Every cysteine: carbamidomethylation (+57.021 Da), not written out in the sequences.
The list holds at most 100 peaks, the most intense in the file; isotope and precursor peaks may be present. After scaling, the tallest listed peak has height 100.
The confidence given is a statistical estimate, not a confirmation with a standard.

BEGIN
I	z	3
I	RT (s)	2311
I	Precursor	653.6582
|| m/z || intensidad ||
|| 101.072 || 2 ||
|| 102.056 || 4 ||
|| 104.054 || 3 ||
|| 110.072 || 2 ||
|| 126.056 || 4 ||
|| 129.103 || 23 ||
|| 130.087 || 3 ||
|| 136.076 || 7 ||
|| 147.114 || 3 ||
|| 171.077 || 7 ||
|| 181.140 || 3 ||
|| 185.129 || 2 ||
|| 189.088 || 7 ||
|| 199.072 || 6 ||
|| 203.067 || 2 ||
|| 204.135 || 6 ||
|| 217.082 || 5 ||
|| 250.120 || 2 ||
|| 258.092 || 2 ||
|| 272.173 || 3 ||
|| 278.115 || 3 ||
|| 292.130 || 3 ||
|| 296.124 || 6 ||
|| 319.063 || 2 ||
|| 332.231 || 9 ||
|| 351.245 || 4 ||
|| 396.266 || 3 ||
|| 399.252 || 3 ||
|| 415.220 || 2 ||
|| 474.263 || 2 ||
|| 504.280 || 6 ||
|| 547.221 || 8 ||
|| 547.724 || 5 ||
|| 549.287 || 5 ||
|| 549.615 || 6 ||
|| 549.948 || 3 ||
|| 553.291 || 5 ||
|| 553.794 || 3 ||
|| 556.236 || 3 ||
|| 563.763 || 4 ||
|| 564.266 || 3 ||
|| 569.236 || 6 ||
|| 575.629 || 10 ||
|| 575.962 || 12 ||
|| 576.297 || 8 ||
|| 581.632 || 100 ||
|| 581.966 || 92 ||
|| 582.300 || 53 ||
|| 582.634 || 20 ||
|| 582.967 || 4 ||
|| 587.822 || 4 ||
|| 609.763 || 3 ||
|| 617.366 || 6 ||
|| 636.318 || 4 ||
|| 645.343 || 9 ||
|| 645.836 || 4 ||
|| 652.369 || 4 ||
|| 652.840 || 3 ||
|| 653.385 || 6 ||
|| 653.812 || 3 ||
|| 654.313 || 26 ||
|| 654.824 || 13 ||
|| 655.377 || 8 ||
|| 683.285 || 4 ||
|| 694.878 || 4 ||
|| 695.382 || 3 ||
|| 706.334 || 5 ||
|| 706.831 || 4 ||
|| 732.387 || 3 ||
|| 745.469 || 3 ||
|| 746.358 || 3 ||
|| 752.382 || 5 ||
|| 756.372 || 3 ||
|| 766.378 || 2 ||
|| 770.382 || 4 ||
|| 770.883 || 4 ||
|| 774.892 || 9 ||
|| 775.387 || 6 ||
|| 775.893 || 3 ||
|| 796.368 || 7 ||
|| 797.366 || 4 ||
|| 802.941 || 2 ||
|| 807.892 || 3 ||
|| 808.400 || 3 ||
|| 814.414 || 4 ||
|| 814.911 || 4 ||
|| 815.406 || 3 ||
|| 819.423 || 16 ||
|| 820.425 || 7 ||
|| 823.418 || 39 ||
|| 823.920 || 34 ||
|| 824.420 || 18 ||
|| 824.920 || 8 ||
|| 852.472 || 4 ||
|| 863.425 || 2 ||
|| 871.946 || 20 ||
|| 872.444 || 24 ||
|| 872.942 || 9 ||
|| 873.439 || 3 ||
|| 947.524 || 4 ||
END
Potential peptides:
  ESPPCVDNLKSDIGDKGK | very high
Precursor error: +5.7 ppm | Matched intensity: 68% | Bonds covered: 14 of 17 | From protein: Calcium uptake protein 1, mitochondrial (MICU1, Q9BPX6) | Protein positions: 58-75 | Protein's organism: Homo sapiens
Identified fragments: [(102.056, "a1"), (129.103, "y1-H2O"), (130.087, "y1-NH3"), (147.114, "y1"), (189.088, "a2"), (199.072, "b2-H2O"), (204.135, "y2"), (217.082, "b2"), (296.124, "b3-H2O"), (332.231, "y3"), (474.263, "y9(2+)"), (504.280, "y5"), (581.632, "y16(3+)"), (581.966, "y16(3+) 13C"), (582.300, "y16(3+) 13C2"), (582.634, "y16(3+) 13C3"), (587.822, "y11(2+)"), (617.366, "y6"), (645.343, "y12(2+)"), (683.285, "int PPCVDN"), (694.878, "y13(2+)"), (695.382, "y13(2+) 13C"), (732.387, "y7"), (766.378, "y14-NH3(2+)"), (774.892, "y14(2+)"), (775.387, "y14(2+) 13C"), (775.893, "y14(2+) 13C2"), (814.414, "y15-H2O(2+)"), (814.911, "y15-NH3(2+)"), (815.406, "y15-NH3(2+) 13C"), (819.423, "y8"), (820.425, "y8 13C"), (823.418, "y15(2+)"), (823.920, "y15(2+) 13C"), (824.420, "y15(2+) 13C2"), (824.920, "y15(2+) 13C3"), (863.425, "y16-NH3(2+)"), (871.946, "y16(2+)"), (872.444, "y16(2+) 13C"), (872.942, "y16(2+) 13C2"), (873.439, "y16(2+) 13C3"), (947.524, "y9")]

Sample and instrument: The material is from Homo sapiens. Precursor fragmentation: HCD.